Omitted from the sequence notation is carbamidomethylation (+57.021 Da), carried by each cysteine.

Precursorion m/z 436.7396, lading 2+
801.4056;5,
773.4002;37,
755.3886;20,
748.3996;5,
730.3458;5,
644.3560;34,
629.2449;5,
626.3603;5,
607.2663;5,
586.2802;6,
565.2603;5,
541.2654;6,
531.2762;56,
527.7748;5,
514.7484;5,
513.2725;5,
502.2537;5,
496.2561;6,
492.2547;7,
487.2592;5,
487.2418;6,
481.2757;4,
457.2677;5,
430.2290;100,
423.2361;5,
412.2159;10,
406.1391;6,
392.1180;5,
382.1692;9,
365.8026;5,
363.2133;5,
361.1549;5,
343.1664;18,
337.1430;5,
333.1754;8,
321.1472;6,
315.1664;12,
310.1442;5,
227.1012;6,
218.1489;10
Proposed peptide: VEITPEGK (prob. 0.99)
Elemental formula: C38H65N9O14
Precursor mass error: -0.5 ppm
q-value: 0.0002
From protein: Cobalt-zinc-cadmium resistance protein czcB (CCNA_02472, A0A0H3CAR0)
Taxon: Caulobacter vibrioides
Residues the ladder does not order: E6-K8
Explained peaks: 333.1754 is y3 | 430.2290 is y4 | 531.2762 is y5 | 644.3560 is y6 | 773.4002 is y7 | 315.1664 is y3-H2O | 412.2159 is y4-H2O | 513.2725 is y5-H2O | 755.3886 is y7-H2O | 227.1012 is PE internal

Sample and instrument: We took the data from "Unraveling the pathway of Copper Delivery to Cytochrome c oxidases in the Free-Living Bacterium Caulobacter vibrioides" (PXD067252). Biological source: Caulobacter vibrioides NA1000. Recorded for this sample: strain: NA1000; material: whole cells. Enzyme: trypsin. Acquisition instrument: timsTOF Pro.